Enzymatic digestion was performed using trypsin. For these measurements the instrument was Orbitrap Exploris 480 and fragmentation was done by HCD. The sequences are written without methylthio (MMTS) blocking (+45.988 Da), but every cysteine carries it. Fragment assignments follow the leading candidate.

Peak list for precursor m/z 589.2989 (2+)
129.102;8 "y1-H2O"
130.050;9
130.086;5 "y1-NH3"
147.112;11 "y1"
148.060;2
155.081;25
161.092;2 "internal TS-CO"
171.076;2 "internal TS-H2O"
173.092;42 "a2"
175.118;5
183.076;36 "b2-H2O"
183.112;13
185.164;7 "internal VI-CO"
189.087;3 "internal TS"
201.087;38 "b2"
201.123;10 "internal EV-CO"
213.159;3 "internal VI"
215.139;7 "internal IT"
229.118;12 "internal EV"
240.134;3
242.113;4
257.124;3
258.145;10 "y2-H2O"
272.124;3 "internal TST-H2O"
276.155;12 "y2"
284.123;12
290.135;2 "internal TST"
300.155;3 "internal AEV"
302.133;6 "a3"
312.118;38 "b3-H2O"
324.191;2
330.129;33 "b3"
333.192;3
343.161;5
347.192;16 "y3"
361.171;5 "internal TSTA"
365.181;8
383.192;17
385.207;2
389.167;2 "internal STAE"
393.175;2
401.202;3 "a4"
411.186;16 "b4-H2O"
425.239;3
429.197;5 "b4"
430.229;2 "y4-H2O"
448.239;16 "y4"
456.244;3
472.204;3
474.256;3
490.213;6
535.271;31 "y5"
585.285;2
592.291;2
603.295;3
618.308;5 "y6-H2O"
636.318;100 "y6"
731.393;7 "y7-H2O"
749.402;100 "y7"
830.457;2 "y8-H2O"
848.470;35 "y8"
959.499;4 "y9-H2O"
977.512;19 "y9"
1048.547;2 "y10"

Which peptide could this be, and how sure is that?
EAEVITSTAEK
Confidence in the match: firm
Other contenders: n/a

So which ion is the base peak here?
The peak at m/z 636.318 is the ion y6, which here means the last 6 residues (TSTAEK), charge 1+.

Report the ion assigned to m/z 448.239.
It is y4 at m/z 448.239: the last 4 residues (TAEK), charge 1+.